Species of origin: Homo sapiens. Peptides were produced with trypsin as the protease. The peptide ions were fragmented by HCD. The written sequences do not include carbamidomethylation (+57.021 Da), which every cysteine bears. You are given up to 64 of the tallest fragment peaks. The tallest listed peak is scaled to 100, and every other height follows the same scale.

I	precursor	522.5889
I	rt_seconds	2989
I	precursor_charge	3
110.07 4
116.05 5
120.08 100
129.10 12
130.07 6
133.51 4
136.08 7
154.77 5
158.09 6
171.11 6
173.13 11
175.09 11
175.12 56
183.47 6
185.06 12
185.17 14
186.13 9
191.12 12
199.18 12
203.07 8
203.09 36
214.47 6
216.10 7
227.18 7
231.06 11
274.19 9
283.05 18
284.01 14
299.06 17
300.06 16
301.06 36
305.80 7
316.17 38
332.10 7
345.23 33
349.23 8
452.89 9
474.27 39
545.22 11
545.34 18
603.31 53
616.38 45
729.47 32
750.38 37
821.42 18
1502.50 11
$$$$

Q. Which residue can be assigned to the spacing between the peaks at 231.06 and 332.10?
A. Subtraction gives 101.04, which matches the residue mass of threonine (T) (101.05).

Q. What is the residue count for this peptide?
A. The peptide has 14 residues.

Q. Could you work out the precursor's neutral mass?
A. By the relation M = (m/z − 1.00728) × 3, M is 1564.745 Da.

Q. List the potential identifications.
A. DDTNVTVAFEEAVR
P(correct): 99%

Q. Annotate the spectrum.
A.
y(1)+ +R	175.12
y(2)+ +V	274.19
y(3)+ +A	345.23
y(4)+ +E	474.27
y(5)+ +E	603.31
y(6)+ +F	750.38
y(7)+ +A	821.42
b(2)+ +DD	231.06
b(3)+ +T	332.10
b(5)+ +NV	545.22
y(1)-NH3+	158.09
a(2)+	203.07
internal VA	171.11
internal TN	216.10
immonium F	120.08

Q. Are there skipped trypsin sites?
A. None were missed.

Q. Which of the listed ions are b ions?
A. b2, b3 and b5.

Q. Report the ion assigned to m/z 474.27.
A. m/z 474.27, ion y(4)+, the last 4 residues (EAVR), charge 1+.